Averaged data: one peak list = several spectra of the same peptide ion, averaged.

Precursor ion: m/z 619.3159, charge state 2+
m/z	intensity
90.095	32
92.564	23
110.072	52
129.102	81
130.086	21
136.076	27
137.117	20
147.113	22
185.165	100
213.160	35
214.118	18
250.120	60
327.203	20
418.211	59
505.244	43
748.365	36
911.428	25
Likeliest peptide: IVNYKDSPACK (confident, 99%)
Elemental formula: C54H88N14O17S | Protein: Glucose-1-phosphatase (agp, P19926) | Protein positions: 187-197 | Species: Escherichia coli
Peak labels:
129.102	y1-H2O
130.086	y1-NH3
136.076	imm(Y)
147.113	y1
185.165	a2
213.160	b2
214.118	int VN
250.120	y2
327.203	b3
418.211	y4
505.244	y5
748.365	y7
911.428	y8

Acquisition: This sample is of Escherichia coli origin. The spectra were recorded with HCD fragmentation.